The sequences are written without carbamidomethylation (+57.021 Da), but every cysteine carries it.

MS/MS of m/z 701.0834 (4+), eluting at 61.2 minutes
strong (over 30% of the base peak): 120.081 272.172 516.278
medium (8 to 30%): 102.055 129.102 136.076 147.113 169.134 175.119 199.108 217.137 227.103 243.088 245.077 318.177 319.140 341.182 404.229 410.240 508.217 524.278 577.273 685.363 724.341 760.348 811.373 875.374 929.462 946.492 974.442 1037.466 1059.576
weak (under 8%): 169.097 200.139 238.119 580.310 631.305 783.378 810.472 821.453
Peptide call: FGNICVVRLPPNTN[+0.9840]DEVDEDPTGNK, 35%; FGNICVVRLPPN[+0.9840]TNDEVDEDPTGNK, 35%; FGNICVVRLPPNTNDEVDEDPTGNK isolated at M+1, 15%
Protein: Splicing factor 3B subunit 3 (SF3B3, Q15393)
Species: Homo sapiens
What each peak is under the best match:
147.113,y1
318.177,y3
516.278,y5
631.305,y6
760.348,y7
875.374,y8
974.442,y9
319.140,b3
946.492,b8
1059.576,b9
129.102,y1-H2O
929.462,b8-NH3
102.055,immonium E
120.081,immonium F

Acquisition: Species sampled: Homo sapiens. Recorded for this sample: material: T lymphocyte nuclei; silac mix: resting vs IL-2 stimulated 5 min. Protein cleavage by trypsin. Which fragmentation method? HCD.